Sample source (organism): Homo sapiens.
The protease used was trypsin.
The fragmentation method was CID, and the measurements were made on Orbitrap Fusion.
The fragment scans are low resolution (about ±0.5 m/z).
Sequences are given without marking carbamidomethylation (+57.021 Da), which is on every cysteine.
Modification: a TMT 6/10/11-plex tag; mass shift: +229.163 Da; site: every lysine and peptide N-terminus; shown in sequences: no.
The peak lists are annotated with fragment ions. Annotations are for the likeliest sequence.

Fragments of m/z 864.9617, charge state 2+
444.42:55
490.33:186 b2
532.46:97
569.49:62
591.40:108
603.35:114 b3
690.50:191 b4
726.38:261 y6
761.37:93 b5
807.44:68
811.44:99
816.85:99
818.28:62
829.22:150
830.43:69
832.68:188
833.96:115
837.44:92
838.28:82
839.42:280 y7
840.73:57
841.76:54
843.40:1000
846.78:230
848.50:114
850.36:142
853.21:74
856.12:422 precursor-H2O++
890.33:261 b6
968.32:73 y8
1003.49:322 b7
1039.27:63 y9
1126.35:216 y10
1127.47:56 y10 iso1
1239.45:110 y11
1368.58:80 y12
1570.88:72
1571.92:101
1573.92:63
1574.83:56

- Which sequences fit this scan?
  MEISAELPQTPQR
Confidence: 99%

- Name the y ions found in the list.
  y6, y7, y8, y9, y10, y11 and y12.

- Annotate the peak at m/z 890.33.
  m/z 890.33 corresponds to b6, i.e. the first 6 residues (MEISAE), charge 1+.